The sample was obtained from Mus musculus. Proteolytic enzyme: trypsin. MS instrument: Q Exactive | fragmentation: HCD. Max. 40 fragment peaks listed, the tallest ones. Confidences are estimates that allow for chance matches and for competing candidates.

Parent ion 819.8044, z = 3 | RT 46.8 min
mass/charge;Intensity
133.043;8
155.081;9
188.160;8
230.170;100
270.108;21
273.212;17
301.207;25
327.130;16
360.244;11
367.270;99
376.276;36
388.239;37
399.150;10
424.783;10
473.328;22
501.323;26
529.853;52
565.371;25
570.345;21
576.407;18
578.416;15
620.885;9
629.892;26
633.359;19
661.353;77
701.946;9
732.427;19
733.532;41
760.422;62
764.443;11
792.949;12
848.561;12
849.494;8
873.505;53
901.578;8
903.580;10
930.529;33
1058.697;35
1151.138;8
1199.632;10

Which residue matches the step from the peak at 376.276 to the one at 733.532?
It works out to 357.256, which fits lysine (K) with a TMT 6/10/11-plex tag (residue mass 357.258).

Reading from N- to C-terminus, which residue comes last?
K = lysine.

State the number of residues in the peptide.
It has 17 residues.

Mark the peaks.
376.276 y1 +K[TMT6plex]
733.532 y2 +K[TMT6plex]
367.270 y2^2
848.561 y3 +D
424.783 y3^2
1058.697 y5 +PL
529.853 y5^2
565.371 y6^2 +A
629.892 y7^2 +E
764.443 y10^2 +PGD
792.949 y11^2 +G
849.494 y12^2 +L
301.207 b1 +[TMT6plex]-A
388.239 b2 +S
501.323 b3 +L
661.353 b4 +C[Carbamidomethyl]
760.422 b5 +V
873.505 b6 +L
930.529 b7 +G
1199.632 b10 +PGD
620.885 y7-H2O^2
273.212 a1
360.244 a2
473.328 a3
633.359 a4
732.427 a5
155.081 GP internal
270.108 PGD internal
327.130 GPGD internal
399.150 PGDE internal
133.043 imm. C(cam)
230.170 cleaved tag

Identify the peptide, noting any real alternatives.
[TMT6plex]-ASLC[Carbamidomethyl]VLGPGDEAPLDK[TMT6plex]K[TMT6plex] (confidence 99%)

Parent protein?
Dysferlin (Dysf, Q9ESD7), residues 341 to 357.